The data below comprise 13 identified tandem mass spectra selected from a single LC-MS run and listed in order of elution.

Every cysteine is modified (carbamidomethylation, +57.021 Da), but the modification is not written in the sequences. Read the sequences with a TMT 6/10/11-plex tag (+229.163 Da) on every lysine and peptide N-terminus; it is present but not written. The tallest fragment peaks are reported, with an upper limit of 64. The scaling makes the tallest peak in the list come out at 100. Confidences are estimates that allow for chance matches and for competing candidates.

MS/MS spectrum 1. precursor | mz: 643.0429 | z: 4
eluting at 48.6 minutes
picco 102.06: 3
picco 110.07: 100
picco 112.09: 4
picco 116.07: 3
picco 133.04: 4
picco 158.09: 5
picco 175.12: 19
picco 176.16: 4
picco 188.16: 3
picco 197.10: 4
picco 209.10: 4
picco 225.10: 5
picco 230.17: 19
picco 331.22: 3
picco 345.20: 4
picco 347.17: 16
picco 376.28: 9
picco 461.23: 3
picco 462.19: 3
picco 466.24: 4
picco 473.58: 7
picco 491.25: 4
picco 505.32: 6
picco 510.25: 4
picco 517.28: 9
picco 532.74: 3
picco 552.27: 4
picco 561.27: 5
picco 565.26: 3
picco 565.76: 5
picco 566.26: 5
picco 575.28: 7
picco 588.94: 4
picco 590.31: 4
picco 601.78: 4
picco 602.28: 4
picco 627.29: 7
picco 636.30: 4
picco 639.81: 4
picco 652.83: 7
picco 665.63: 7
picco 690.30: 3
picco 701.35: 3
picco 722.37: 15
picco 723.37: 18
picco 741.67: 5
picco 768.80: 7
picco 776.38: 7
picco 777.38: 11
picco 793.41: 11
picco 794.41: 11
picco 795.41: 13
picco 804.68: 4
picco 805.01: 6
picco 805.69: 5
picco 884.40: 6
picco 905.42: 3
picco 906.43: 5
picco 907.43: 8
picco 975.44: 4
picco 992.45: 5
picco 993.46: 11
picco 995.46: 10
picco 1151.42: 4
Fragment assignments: y1 +R = 175.12, y3 +GD = 347.17, y4 +D = 462.19, y5 +I = 575.28, y6 +D = 690.30, y10 = 1151.42, y14(2+) = 768.80, b1 +D = 345.20, b3 +TD = 561.27, b5(2+) +KD = 517.28, b9(3+) = 473.58, b12(3+) +ACD = 588.94, b13(3+) +D = 627.29, b14(3+) +D = 665.63, b16(3+) +ID = 741.67, y1-17 = 158.09, b9-17(2+) = 701.35, immonium R-17 = 112.09, immonium C(cam) = 133.04, whole tag = 230.17
Peptide: DTDKDGRGDACDDDIDGDR
Estimated confidence: 0.99

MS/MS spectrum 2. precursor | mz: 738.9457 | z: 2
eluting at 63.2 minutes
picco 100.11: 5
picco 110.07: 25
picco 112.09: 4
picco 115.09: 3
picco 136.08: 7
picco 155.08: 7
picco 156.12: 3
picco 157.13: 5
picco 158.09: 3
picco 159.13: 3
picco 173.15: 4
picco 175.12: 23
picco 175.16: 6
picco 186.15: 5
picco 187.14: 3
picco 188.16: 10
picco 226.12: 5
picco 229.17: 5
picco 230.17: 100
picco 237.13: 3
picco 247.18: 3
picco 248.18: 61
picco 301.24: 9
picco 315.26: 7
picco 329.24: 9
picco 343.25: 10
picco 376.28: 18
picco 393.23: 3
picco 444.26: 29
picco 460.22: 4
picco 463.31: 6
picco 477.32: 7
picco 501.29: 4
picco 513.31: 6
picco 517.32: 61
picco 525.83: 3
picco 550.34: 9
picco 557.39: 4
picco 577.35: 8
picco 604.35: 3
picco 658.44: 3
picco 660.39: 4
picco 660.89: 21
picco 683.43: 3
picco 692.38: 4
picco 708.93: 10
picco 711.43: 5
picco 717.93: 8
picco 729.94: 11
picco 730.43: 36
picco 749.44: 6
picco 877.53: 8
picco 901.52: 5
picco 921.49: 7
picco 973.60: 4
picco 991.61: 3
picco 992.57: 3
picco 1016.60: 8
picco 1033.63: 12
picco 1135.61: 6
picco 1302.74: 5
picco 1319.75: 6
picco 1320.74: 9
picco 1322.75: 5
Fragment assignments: y1 +R = 175.12, y4 +PQL = 513.31, y9 = 1033.63, y9(2+) = 517.32, b1 +V = 329.24, b2 +D = 444.26, b3 +G = 501.29, b5 +PL = 711.43, y1-17 = 158.09, y6-17 = 749.44, y9-17 = 1016.60, a1 = 301.24, a5 = 683.43, prec-18(2+) = 729.94, prec-17(2+) = 730.43, immonium R-17 = 112.09, whole tag = 230.17
Peptide: VDGPLPRPQLR
Estimated confidence: 0.98

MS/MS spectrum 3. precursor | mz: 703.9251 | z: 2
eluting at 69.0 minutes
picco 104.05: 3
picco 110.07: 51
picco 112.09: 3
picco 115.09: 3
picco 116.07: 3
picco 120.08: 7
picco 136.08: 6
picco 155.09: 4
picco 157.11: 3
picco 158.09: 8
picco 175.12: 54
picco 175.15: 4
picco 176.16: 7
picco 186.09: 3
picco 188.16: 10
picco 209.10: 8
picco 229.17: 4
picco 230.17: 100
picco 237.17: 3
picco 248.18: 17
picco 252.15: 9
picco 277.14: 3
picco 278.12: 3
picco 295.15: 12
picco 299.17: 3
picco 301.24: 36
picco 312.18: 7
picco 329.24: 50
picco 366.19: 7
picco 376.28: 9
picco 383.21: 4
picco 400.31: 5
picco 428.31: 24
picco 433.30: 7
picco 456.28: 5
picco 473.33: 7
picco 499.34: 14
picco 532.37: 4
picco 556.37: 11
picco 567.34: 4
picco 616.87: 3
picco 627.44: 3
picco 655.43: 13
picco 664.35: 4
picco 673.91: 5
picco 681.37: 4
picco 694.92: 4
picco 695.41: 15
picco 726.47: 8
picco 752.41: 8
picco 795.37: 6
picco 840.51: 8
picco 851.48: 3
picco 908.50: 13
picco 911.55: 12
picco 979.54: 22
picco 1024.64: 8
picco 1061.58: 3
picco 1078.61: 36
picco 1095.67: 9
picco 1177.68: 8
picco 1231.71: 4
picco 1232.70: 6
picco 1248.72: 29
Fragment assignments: y1 +R = 175.12, y2 +H = 312.18, y3 +A = 383.21, y5 +AL = 567.34, y6 +N = 681.37, y7 +A = 752.41, y8 +V = 851.48, y9 +G = 908.50, y10 +A = 979.54, y11 +V = 1078.61, b1 +V = 329.24, b2 +V = 428.31, b3 +A = 499.34, b4 +G = 556.37, b5 +V = 655.43, b6 +A = 726.47, b7 +N = 840.51, b8 +A = 911.55, b9 +L = 1024.64, b10 +A = 1095.67, b11(2+) +H = 616.87, y1-18 = 157.11, y1-17 = 158.09, y2-17 = 295.15, y3-17 = 366.19, y6-17 = 664.35, y11-17 = 1061.58, a1 = 301.24, a2 = 400.31, a5 = 627.44, prec-18(2+) = 694.92, prec-17(2+) = 695.41, int AN = 186.09, int AH = 209.10, int NAL = 299.17, immonium H = 110.07, immonium R-17 = 112.09, whole tag = 230.17
Peptide: VVAGVANALAHR
Estimated confidence: 0.99

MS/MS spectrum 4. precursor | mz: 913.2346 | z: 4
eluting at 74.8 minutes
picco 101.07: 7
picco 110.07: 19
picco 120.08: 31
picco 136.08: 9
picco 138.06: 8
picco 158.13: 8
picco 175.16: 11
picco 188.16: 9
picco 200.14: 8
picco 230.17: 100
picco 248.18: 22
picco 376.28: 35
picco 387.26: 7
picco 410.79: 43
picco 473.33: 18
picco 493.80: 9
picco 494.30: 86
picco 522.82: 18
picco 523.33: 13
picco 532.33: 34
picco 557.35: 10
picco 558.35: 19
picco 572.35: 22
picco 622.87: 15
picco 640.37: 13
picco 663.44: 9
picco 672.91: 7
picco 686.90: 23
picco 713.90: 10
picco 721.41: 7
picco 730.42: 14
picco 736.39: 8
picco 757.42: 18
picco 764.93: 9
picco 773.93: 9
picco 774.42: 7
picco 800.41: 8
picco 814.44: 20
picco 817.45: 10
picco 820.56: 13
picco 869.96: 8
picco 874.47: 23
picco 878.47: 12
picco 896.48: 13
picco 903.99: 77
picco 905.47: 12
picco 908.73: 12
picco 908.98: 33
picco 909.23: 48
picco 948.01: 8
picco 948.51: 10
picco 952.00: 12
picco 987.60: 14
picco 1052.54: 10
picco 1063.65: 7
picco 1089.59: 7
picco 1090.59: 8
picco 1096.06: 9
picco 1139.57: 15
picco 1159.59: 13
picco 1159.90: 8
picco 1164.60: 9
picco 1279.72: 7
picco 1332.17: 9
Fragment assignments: y1 +K = 376.28, y3 +SK = 820.56, y3(2+) = 410.79, y5 +QD = 1063.65, y5(2+) = 532.33, y7 +TD = 1279.72, y7(2+) = 640.37, y8(2+) +F = 713.90, y9(2+) +S = 757.42, y10(2+) +N = 814.44, y11(2+) +Q = 878.47, y12(2+) +F = 952.00, y14(2+) +SN = 1052.54, y15(2+) +S = 1096.06, y16(2+) +S = 1139.57, y20(2+) = 1332.17, b2(2+) +WK = 387.26, b4 +VD = 987.60, b4(2+) = 494.30, b5(2+) +G = 522.82, b6(2+) +V = 572.35, b7(2+) +T = 622.87, b8(2+) +Q = 686.90, b9(2+) +S = 730.42, b10(2+) +S = 773.93, b11(2+) +S = 817.45, b12(2+) +N = 874.47, b13(2+) +F = 948.01, y11-17(2+) = 869.96, b9-18(2+) = 721.41, b10-18(2+) = 764.93, prec-18(4+) = 908.73, prec-17(4+) = 908.98, immonium Q = 101.07, immonium F = 120.08, whole tag = 230.17, prec-17(4+) M+1 = 909.23, b13(2+) M+1 = 948.51
Peptide: WKVDGVTQSSSNFQNSFTDQDSKK
Estimated confidence: 0.99

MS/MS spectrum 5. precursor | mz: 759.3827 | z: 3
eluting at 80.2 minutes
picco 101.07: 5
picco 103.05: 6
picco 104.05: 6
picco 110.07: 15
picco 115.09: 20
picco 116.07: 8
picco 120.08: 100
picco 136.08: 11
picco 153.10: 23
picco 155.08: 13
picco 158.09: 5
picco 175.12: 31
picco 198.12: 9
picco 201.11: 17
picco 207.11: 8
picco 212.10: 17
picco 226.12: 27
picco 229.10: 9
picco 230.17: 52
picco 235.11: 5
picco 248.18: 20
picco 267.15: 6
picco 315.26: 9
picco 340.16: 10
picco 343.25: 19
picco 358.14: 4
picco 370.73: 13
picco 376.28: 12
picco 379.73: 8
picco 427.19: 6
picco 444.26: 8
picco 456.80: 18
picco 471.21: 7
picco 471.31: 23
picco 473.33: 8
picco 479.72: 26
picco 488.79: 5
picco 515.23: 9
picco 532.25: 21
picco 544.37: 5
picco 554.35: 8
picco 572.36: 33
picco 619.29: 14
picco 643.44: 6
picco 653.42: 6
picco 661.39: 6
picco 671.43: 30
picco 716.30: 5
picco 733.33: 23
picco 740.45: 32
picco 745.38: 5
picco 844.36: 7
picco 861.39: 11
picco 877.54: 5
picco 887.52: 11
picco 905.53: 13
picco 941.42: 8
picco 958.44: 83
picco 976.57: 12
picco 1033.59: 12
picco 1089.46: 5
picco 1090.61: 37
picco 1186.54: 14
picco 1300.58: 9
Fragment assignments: y1 +R = 175.12, y4 +PME = 532.25, y5 +S = 619.29, y6 +N = 733.33, y7 +Q = 861.39, y8 +P = 958.44, y8(2+) = 479.72, y10 +PM = 1186.54, y12 +GG = 1300.58, b1 +I = 343.25, b2 +Q = 471.31, b3 +T = 572.36, b4 +V = 671.43, b6 +SF = 905.53, b7 +A = 976.57, b8 +G = 1033.59, b9 +G = 1090.61, y1-17 = 158.09, y4-17 = 515.23, y6-17 = 716.30, y7-17 = 844.36, y8-17 = 941.42, y8-17(2+) = 471.21, b3-18 = 554.35, b4-18 = 653.42, b5-18 = 740.45, b6-18 = 887.52, a1 = 315.26, a3 = 544.37, a4 = 643.44, a6 = 877.54, int GP = 155.08, int PQ-28 = 198.12, int PM-28 = 201.11, int SF-28 = 207.11, int GGP = 212.10, int PQ = 226.12, int PM = 229.10, int SF = 235.11, int PQN = 340.16, int PME = 358.14, int PQNS = 427.19, immonium Q = 101.07, immonium M = 104.05, immonium F = 120.08, whole tag = 230.17
Peptide: IQTVSFAGGPMPQNSPMER
Estimated confidence: 0.99

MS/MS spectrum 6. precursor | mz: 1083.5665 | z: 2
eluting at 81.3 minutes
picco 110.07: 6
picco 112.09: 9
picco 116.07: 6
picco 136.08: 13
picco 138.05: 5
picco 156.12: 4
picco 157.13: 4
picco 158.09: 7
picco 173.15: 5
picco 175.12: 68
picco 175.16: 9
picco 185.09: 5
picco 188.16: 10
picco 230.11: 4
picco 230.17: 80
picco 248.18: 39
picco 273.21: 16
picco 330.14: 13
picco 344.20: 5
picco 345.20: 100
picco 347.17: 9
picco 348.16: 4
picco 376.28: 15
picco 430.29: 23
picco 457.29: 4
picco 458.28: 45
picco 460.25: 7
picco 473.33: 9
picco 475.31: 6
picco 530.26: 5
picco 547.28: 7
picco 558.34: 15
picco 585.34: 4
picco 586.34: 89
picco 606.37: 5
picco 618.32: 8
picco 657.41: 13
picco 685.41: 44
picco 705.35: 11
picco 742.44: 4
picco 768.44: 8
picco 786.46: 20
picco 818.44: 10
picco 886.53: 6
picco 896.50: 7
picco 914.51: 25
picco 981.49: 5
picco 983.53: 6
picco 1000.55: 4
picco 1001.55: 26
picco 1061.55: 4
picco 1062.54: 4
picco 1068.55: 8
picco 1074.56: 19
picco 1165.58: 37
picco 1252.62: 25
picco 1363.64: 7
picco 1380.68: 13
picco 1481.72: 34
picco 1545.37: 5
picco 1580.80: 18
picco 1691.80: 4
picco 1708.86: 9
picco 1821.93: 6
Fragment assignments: y1 +R = 175.12, y3 +GD = 347.17, y4 +L = 460.25, y5 +S = 547.28, y6 +A = 618.32, y7 +S = 705.35, y8 +L = 818.44, y15 = 1580.80, y16 +Q = 1708.86, y17 +L = 1821.93, b1 +D = 345.20, b2 +L = 458.28, b3 +Q = 586.34, b7 = 1061.55, y1-17 = 158.09, y3-17 = 330.14, y5-17 = 530.26, a2 = 430.29, a3 = 558.34, prec-18(2+) = 1074.56, immonium R-17 = 112.09, whole tag = 230.17
Peptide: DLQM(ox)IQSLSSLSASLGDR
Estimated confidence: 0.99

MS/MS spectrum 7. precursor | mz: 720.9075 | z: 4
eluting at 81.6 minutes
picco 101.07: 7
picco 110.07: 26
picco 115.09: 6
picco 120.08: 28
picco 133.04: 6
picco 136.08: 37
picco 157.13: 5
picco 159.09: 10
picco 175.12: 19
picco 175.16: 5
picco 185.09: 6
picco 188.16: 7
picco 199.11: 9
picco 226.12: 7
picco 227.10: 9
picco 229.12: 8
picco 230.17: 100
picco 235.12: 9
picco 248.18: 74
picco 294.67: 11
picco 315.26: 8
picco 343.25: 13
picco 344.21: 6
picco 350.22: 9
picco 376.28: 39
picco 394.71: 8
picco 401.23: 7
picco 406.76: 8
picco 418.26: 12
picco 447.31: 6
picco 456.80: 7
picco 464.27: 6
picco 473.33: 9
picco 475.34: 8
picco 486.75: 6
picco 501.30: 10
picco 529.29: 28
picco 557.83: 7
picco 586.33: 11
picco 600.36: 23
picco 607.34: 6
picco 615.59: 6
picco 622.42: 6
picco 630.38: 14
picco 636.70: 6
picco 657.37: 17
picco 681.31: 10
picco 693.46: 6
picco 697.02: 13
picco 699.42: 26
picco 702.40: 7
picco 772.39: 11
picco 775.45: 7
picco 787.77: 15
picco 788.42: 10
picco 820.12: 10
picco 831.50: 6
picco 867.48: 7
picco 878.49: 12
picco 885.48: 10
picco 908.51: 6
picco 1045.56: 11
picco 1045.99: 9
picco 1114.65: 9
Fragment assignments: y1 +K = 376.28, y7 = 1045.56, y9(2+) +FK = 775.45, b3(2+) +RSD = 294.67, b5(2+) +AE = 394.71, b7(2+) +PS = 486.75, immonium Q = 101.07, immonium F = 120.08, whole tag = 230.17
Peptide: RSDAEPSVFLFKPSDEQLK
Estimated confidence: 0.90

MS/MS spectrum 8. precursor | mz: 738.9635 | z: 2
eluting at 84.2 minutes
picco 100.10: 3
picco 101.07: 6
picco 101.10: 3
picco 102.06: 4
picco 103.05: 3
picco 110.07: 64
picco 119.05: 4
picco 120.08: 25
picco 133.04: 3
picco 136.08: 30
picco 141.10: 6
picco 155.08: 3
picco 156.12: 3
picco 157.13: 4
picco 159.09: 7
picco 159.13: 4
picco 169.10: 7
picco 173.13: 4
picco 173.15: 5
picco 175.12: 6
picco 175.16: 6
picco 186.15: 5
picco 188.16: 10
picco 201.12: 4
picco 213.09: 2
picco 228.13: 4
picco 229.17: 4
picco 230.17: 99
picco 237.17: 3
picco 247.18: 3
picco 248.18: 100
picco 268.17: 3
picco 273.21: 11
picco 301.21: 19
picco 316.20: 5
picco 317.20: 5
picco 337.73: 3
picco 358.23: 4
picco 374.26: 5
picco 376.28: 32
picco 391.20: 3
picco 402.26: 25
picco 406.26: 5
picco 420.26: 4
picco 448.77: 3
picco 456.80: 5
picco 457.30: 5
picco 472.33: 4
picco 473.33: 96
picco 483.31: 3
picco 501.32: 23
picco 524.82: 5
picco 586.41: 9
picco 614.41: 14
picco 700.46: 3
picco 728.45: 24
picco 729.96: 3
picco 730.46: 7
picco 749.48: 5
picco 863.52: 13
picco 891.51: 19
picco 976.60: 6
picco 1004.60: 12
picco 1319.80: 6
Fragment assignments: y1 +K = 376.28, y2 +P = 473.33, y3 +L = 586.41, y4 +Y = 749.48, y5 +N = 863.52, y6 +L = 976.60, b1 +A = 301.21, b2 +T = 402.26, b3 +V = 501.32, b4 +L = 614.41, b5 +N = 728.45, b6 +Y = 891.51, b7 +L = 1004.60, b3-18 = 483.31, a1 = 273.21, a2 = 374.26, a5 = 700.46, prec-18(2+) = 729.96, prec-17(2+) = 730.46, int TV-28 = 173.13, int TV = 201.12, int LN = 228.13, int LNY = 391.20, immonium Y = 136.08, whole tag = 230.17
Peptide: ATVLNYLPK
Estimated confidence: 0.99

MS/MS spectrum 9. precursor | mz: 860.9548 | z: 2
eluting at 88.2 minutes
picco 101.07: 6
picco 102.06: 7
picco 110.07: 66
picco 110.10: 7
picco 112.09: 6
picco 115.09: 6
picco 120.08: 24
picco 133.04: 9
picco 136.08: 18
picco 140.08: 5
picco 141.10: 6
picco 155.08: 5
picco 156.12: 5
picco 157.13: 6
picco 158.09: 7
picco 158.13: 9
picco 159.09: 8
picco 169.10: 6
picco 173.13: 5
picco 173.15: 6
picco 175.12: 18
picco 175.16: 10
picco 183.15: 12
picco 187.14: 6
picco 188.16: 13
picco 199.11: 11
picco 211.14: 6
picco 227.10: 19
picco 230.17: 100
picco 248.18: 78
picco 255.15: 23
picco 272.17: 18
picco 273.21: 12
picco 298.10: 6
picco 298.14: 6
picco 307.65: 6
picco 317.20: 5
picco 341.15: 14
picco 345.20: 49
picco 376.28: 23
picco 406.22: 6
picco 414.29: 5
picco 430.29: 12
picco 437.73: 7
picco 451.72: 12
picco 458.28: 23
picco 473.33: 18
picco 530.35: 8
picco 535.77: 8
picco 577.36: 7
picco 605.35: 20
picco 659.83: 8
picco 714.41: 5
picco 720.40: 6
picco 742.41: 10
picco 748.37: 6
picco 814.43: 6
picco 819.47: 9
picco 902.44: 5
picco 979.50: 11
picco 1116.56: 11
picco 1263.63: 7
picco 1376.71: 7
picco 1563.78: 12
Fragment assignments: y1 +R = 175.12, y2 +P = 272.17, y6 = 720.40, y7 +V = 819.47, y8 +C = 979.50, y9 +H = 1116.56, y10 +F = 1263.63, y11 +L = 1376.71, b1 +D = 345.20, b2 +L = 458.28, b3 +F = 605.35, b4 +H = 742.41, b5 +C = 902.44, y1-17 = 158.09, y2-17 = 255.15, b7-18(2+) = 535.77, b9-18(2+) = 659.83, a1 = 317.20, a2 = 430.29, a3 = 577.36, a4 = 714.41, int LP-28 = 183.15, int LP = 211.14, int HC = 298.10, immonium H = 110.07, immonium R-17 = 112.09, immonium F = 120.08, immonium C(cam) = 133.04, whole tag = 230.17
Peptide: DLFHCVSFTLPR
Estimated confidence: 0.99

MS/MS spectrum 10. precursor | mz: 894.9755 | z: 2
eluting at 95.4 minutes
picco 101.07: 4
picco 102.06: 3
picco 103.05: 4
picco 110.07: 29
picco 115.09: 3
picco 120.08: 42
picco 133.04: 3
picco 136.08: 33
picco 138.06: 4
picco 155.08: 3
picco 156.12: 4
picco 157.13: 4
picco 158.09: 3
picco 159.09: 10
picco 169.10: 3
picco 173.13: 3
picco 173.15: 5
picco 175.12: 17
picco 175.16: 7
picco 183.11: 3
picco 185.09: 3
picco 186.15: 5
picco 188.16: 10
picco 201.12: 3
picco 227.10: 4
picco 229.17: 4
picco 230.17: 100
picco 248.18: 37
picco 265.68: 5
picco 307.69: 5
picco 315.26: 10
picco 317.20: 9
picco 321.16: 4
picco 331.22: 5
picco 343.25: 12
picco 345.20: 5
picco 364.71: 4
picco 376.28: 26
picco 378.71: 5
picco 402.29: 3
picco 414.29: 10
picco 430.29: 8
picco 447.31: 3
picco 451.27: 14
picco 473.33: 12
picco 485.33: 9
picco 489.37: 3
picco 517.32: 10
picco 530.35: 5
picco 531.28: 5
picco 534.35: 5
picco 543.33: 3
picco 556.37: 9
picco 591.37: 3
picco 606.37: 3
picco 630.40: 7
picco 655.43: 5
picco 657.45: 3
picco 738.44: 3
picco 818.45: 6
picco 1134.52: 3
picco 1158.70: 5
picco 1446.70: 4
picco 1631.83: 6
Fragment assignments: y1 +R = 175.12, y3 +LY = 451.27, y9 = 1134.52, y13 = 1446.70, b1 +L = 343.25, b2 +A = 414.29, b3 +A = 485.33, b4 +A = 556.37, b5 +V = 655.43, y1-17 = 158.09, y2-17 = 321.16, a1 = 315.26, immonium F = 120.08, immonium Y = 136.08, whole tag = 230.17
Peptide: LAAAVSNFGYDLYR
Estimated confidence: 0.99

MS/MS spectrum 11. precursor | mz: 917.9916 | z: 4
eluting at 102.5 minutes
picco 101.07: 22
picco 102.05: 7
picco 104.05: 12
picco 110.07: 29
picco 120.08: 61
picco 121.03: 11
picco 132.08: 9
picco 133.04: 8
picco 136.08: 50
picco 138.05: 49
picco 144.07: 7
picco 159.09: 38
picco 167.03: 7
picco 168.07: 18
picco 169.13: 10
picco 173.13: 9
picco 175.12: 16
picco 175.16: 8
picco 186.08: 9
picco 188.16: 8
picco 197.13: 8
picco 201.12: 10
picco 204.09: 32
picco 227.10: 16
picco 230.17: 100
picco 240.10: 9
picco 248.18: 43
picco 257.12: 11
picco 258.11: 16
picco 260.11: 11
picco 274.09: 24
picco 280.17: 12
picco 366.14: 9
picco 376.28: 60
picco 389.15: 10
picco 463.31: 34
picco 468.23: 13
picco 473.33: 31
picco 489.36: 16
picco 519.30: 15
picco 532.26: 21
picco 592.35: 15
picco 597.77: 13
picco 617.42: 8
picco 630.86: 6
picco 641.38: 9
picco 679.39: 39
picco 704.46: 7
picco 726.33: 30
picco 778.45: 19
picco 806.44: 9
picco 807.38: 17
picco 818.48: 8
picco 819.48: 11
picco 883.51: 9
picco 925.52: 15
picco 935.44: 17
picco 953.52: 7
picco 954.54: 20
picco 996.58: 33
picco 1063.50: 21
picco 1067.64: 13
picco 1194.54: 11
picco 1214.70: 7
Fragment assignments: y1 +K = 376.28, y2 +S = 463.31, y3 +E = 592.35, y4 +S = 679.39, y5 +V = 778.45, y6 +F = 925.52, y14(2+) = 996.58, b3 +STT = 519.30, b5 +CQ = 807.38, b6 +Q = 935.44, b7 +Q = 1063.50, b8 +M = 1194.54, int MQE = 389.15, int PAKD = 641.38, int PAKDIE = 883.51, immonium Q = 101.07, immonium E = 102.05, immonium M = 104.05, immonium F = 120.08, immonium C(cam) = 133.04, whole tag = 230.17
Peptide: STTCQQQMQELLPAKDIEALFVSESK
Estimated confidence: 0.90

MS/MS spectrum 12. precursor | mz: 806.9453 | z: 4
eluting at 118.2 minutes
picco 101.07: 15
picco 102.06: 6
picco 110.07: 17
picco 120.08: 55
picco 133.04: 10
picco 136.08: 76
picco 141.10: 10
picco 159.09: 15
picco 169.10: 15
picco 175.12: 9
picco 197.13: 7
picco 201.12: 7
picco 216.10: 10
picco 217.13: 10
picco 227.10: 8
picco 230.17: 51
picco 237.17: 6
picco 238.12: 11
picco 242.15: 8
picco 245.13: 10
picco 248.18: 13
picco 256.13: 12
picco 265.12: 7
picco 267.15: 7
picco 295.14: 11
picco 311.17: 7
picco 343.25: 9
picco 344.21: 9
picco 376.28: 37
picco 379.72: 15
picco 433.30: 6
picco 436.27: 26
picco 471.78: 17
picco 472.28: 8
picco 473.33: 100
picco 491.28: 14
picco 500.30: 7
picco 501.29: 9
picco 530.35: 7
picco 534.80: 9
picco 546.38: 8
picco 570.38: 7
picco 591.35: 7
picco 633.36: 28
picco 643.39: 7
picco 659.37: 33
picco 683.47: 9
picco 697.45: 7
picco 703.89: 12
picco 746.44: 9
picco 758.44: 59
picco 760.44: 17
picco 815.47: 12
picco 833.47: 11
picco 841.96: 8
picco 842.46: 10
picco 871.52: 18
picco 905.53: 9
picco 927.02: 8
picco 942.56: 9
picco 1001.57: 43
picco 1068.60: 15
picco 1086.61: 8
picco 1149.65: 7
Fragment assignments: y1 +K = 376.28, y2 +P = 473.33, y2(2+) = 237.17, y3 +C = 633.36, y4 +L = 746.44, y5 +S = 833.47, y7 +PA = 1001.57, b1 +N = 344.21, b2 +F = 491.28, b4 +PA = 659.37, b5 +V = 758.44, b6 +L = 871.52, b7 +A = 942.56, b9 +GS = 1086.61, b9-18 = 1068.60, int PA-28 = 141.10, int PA = 169.10, int SL = 201.12, int SQ = 216.10, int FP-28 = 217.13, int PAS-18 = 238.12, int QL = 242.15, int FP = 245.13, int PAS = 256.13, int YT = 265.12, immonium Q = 101.07, immonium F = 120.08, immonium C(cam) = 133.04, immonium Y = 136.08, whole tag = 230.17
Peptide: NFPAVLAGSLYTMSSQLTLPASLCPK
Estimated confidence: 0.99

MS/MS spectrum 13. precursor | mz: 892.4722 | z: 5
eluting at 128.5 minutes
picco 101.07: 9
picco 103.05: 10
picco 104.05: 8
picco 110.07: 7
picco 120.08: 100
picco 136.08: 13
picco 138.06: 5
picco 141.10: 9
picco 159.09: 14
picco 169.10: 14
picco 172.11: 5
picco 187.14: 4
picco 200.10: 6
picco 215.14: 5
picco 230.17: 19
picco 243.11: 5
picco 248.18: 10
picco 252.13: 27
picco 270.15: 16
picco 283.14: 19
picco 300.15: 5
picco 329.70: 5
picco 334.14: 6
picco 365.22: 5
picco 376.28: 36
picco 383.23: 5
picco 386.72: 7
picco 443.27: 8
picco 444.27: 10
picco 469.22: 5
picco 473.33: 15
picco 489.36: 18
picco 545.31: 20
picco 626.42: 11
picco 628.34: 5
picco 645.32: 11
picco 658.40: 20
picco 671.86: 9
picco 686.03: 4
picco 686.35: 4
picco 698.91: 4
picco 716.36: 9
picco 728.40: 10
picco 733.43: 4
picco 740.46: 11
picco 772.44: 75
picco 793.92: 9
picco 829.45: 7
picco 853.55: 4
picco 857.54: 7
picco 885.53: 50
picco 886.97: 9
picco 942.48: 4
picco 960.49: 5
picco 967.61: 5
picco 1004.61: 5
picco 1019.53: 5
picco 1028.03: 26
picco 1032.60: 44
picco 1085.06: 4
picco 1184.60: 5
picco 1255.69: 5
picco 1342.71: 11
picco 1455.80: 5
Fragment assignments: y1 +K = 376.28, y2 +L = 489.36, y3 +H = 626.42, y4 +N = 740.46, y5 +L = 853.55, y8 +CQN = 1255.69, y8(2+) = 628.34, y9 +S = 1342.71, y9(2+) = 671.86, y10 +L = 1455.80, y10(2+) = 728.40, y11(2+) +M = 793.92, y12(2+) +W = 886.97, y15(2+) +PGQ = 1028.03, y16(2+) +N = 1085.06, y18(2+) +AQ = 1184.60, b2 +VD = 444.27, b3 +T = 545.31, b4 +I = 658.40, b5 +N = 772.44, b6 +L = 885.53, b7 +F = 1032.60, y13-17(2+) = 942.48, y15-17(2+) = 1019.53, a6 = 857.54, int PA-28 = 141.10, int PA = 169.10, int AQ-28 = 172.11, int TI-28 = 187.14, int AQ = 200.10, int TI = 215.14, int QN = 243.11, int PAT-18 = 252.13, int PAT = 270.15, int PGQ = 283.14, int DAL = 300.15, int FDA = 334.14, int PATL = 383.23, int PGQW = 469.22, int PATLFD = 645.32, immonium Q = 101.07, immonium M = 104.05, immonium H = 110.07, immonium F = 120.08, immonium W = 159.09, whole tag = 230.17
Peptide: VDTINLFPATLFDALMVAQNPGQWMLSCQNLNHLK
Estimated confidence: 0.99

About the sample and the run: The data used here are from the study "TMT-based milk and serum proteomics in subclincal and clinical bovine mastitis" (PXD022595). The biological source of the sample is Bos taurus. Naturally occurring bovine mastitis was studied by quantifying milk and serum proteome changes in healthy cows, cows with subclinical mastitis and cows with clinical mastitis. Samples from individual cows were TMT sixplex labelled together with a pooled internal standard and analysed by shotgun LC-MS/MS; these runs are the serum sets. The sample: material: serum. The digesting enzyme was trypsin. Note that the instrument was Q Exactive.